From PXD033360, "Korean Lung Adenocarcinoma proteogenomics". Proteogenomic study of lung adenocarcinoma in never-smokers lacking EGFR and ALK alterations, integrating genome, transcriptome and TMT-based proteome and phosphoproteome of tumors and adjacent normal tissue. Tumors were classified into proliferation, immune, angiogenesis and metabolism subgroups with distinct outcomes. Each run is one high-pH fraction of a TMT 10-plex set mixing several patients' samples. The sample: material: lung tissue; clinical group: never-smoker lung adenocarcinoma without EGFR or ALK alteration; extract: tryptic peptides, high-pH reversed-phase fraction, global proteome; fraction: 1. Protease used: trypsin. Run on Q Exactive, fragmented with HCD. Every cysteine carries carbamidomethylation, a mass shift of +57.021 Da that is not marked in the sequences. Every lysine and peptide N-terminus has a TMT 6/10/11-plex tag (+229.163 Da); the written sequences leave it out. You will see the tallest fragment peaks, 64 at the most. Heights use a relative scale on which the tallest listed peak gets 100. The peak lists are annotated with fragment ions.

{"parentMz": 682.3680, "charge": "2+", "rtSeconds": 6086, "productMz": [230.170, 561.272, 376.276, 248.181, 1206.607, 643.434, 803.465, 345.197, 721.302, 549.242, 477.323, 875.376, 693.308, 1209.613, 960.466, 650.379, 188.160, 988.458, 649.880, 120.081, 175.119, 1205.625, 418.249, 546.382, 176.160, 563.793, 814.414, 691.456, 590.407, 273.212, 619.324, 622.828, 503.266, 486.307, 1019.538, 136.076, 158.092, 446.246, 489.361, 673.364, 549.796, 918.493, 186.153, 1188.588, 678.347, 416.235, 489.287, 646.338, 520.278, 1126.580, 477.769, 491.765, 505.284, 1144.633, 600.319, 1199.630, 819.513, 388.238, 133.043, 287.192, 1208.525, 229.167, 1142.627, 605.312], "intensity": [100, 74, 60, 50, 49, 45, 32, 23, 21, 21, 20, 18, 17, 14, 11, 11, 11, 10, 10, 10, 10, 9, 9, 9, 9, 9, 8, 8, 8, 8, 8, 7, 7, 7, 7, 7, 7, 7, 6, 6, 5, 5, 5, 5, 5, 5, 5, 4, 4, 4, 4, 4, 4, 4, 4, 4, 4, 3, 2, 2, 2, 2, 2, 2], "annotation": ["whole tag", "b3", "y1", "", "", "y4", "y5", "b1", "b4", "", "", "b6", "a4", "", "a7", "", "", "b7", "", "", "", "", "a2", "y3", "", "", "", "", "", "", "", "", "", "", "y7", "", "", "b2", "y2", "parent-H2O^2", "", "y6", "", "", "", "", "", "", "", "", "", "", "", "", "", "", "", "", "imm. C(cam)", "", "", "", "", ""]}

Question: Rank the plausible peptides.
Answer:
1) DTDCPGIK (0.99)

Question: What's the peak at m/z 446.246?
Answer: For m/z 446.246, the assignment is b2: the first 2 residues (DT), charge 1+.

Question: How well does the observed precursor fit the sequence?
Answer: The error is -0.3 ppm, given a calculated m/z of 682.3682.

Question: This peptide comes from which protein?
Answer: Elafin (PI3, P19957), residues 95 to 102.

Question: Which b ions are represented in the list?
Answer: b1, b2, b3, b4, b6 and b7.